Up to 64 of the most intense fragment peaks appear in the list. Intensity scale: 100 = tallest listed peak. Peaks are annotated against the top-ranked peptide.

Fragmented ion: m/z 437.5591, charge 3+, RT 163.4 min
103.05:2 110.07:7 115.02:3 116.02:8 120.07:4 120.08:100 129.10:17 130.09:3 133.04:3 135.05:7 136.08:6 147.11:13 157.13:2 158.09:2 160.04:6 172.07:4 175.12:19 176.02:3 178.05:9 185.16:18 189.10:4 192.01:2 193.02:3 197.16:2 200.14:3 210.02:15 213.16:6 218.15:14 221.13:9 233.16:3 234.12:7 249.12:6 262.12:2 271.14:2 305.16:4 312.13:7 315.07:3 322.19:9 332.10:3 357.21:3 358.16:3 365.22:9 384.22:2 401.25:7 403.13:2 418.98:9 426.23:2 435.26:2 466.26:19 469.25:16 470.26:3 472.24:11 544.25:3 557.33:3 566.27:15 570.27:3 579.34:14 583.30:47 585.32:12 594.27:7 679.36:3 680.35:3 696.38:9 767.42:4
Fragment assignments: 120.08 = F immonium, 583.30 = y4, 175.12 = y1, 185.16 = a2, 469.25 = y3, 566.27 = y4-17, 322.19 = y2, 696.38 = y5, 234.12 = internal-NF-28, 213.16 = b2, 767.42 = y6, 305.16 = y2-17, 172.07 = internal-NG, 332.10 = internal-NGC[+57.0215], 133.04 = C(cam) immonium, 679.36 = y5-17, 544.25 = b5, 384.22 = b4, 403.13 = internal-NGC[+57.0215]A, 262.12 = internal-NF, 158.09 = y1-17
Best match: LVNGC[+57.0215]ALNFFR (confidence 99%)
PTMs: carbamidomethylation on C5
Precursor mass error: -3.5 ppm
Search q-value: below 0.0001
Protein: NADH dehydrogenase [ubiquinone] 1 alpha subcomplex subunit 8 (Ndufa8, Q9DCJ5)
Location: 62-72
Species: Mus musculus
Residues the ladder does not order: L1-V2, N3-G4
Probably mixed in: KVEDLFLTFAK, 3+, precursor 437.58. Ions: 147.11 = y1, 218.15 = y2, 357.21 = b3, 365.22 = y3, 466.26 = y4, 472.24 = b4, 579.34 = y5, 585.32 = b5

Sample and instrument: Species in the dataset: Homo sapiens and Mus musculus. Recorded for this sample: material: heart; time: adult (90 days); extract: mitochondria-enriched protein extract. Digestion: trypsin. Mass spectrometer: Q Exactive.